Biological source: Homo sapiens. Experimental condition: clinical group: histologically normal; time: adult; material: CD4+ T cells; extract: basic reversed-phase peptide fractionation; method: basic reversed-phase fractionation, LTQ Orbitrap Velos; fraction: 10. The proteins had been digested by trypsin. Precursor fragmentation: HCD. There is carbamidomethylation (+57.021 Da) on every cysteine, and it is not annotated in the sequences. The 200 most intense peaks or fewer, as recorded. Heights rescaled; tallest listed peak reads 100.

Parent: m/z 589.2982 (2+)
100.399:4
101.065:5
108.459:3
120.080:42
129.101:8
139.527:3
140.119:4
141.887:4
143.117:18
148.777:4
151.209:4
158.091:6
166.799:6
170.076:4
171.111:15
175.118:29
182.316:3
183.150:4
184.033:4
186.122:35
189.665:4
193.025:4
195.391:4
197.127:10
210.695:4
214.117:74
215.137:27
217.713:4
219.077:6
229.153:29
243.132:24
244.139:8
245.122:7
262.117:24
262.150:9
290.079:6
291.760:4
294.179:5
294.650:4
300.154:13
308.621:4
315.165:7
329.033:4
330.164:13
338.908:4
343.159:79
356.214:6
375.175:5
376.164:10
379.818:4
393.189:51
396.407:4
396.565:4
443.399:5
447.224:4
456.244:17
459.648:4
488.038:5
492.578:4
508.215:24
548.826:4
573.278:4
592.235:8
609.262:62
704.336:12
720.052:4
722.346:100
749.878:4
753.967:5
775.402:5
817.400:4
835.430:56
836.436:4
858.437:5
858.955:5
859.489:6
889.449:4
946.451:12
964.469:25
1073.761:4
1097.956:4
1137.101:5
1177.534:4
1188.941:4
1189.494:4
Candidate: [Carbamyl]-GIEILTDMSR
Confidence in the match: secure, 99%
Precursor mass error: +0.8 ppm
Matched intensity: 67%
Species: Homo sapiens
Precursor neutral mass: 1176.582 Da
Assigned peaks: {"175.12": "y1", "262.15": "y2", "393.19": "y3", "508.22": "y4", "609.26": "y5", "722.35": "y6", "835.43": "y7", "964.47": "y8", "214.12": "b2", "343.16": "b3", "456.24": "b4", "158.09": "y1-NH3", "244.14": "y2-H2O", "245.12": "y2-NH3", "375.18": "y3-H2O", "376.16": "y3-NH3", "592.24": "y5-NH3", "704.34": "y6-H2O", "946.45": "y8-H2O", "186.12": "a2", "315.17": "a3", "197.13": "internal-LT-H2O", "215.14": "internal-LT", "219.08": "internal-MS", "243.13": "internal-IE", "330.16": "internal-LTD", "356.21": "internal-IEI", "836.44": "y7 13C"}